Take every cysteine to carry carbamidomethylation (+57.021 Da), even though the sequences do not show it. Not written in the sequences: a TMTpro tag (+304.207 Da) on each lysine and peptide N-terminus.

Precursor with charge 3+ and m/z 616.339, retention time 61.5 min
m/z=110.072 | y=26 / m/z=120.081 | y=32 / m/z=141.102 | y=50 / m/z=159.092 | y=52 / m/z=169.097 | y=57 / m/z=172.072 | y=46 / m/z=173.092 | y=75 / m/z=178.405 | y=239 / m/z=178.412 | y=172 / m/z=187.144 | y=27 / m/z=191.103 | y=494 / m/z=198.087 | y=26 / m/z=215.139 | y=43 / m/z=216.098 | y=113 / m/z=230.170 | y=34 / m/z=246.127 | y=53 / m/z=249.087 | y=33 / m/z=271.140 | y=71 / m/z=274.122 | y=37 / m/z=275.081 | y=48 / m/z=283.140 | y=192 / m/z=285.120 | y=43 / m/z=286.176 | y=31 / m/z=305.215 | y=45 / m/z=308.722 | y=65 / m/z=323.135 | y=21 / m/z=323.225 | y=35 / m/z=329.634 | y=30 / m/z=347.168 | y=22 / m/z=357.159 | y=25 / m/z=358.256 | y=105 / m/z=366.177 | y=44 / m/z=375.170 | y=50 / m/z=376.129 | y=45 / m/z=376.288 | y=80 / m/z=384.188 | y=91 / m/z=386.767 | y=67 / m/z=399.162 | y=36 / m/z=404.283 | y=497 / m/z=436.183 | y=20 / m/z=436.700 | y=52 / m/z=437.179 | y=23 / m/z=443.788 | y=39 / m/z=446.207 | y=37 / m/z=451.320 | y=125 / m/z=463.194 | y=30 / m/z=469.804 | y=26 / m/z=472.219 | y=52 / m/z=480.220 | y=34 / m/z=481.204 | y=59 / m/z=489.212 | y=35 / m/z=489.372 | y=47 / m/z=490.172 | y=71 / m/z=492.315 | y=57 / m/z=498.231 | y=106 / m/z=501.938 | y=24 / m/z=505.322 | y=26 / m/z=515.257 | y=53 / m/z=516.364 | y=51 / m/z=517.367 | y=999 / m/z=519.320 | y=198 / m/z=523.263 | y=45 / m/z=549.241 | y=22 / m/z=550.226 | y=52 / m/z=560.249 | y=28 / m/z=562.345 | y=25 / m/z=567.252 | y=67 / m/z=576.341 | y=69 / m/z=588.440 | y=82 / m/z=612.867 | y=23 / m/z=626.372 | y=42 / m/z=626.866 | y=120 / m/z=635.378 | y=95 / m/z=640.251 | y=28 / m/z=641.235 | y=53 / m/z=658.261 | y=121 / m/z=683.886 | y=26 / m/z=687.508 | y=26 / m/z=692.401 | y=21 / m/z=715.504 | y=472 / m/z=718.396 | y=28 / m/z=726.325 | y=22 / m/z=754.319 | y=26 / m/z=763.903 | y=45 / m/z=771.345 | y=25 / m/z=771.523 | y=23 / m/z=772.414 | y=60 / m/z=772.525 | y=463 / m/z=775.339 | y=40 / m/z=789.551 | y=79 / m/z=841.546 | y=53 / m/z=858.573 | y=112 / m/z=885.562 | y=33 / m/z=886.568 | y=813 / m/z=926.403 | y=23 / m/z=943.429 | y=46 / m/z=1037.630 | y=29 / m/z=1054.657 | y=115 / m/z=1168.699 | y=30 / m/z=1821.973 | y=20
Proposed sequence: VIVVGNPANTNCLTA
How sure: very high
Elemental formula: C73[13C]7H136N20[15N]2O25S | Calculated mass: 1845.9943 Da | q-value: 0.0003 | Protein match: Malate dehydrogenase, cytoplasmic (MDH1, P40925) | Species: Homo sapiens | Precursor neutral mass: 1845.995 Da | Cleavage: one end was not made by the enzyme
What each peak is:
ion	m/z
int. PA-CO	141.102
int. PA	169.097
int. GN	172.072
y2-H2O	173.092
int. LT-CO	187.144
y2	191.103
int. NT-H2O	198.087
int. LT	215.139
int. NT	216.098
int. CL-CO	246.127
int. VGN	271.140
int. CL	274.122
int. NC	275.081
int. NPA	283.140
y3-H2O	286.176
tag ion	305.215
int. CLT-H2O	357.159
int. CLT	375.170
int. TNC	376.129
a1	376.288
int. PANT	384.188
b1	404.283
y4-H2O	446.207
int. TNCL	489.212
a2	489.372
int. NTNC	490.172
int. PANTN	498.231
b2	517.367
y5-H2O	560.249
a3	588.440
int. PANTNC	658.261
a4	687.508
b4	715.504
b5	772.525
y7-H2O	775.339
a6	858.573
b6	886.568
y9-H2O	943.429
b8-NH3	1037.630
b8	1054.657
b9	1168.699

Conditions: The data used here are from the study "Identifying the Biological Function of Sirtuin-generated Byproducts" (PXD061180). The sample analysed here came from Homo sapiens. Sample details: strain: HCT116; material: cell lysate; extract: soluble fraction after 48-58 °C heat gradient; multiplexed treatments: water control, O-acetyl-ADP-ribose, ADP-ribose, nicotinamide, NAD, AMP (1 mM each). enzyme=trypsin. Run on Orbitrap Fusion Lumos, fragmented with HCD.